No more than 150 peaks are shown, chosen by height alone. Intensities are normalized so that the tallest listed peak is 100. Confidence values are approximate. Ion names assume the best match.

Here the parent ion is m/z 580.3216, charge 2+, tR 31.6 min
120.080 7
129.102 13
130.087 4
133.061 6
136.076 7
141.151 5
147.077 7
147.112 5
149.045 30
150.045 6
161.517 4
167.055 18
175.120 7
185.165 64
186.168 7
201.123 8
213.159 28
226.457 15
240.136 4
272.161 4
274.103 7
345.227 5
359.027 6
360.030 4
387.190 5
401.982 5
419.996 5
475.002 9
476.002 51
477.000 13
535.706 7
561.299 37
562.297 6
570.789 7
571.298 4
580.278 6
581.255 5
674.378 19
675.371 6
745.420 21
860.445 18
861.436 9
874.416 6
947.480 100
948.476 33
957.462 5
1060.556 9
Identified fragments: y9 = 947.480, a2 = 185.165, y5 = 561.299, y9 13C = 948.476, b2 = 213.159, y7 = 745.420, y6 = 674.378, y8 = 860.445, y10 = 1060.556, int. LS = 201.123, a2 13C = 186.168, y1 = 175.120, int. SDA = 274.103, y5 13C = 562.297
Proposed peptide: VLSDALGEVTR (secure, 99%)
Molecular formula: C49H86N14O18
Mass error: +3.6 ppm
Explained intensity: 55%
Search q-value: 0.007
Measured neutral mass: 1158.629 Da
Residues the ladder does not order: G7-T10

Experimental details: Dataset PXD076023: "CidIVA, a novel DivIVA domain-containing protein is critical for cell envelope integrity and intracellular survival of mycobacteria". Experimental condition: organism: Mycobacterium smegmatis; material: cell lysate immunoprecipitate; treatment: anti-FLAG pull-down; time: 12 h growth. Peptides were generated by digestion with trypsin. MS instrument: orbitrap | fragmentation: HCD.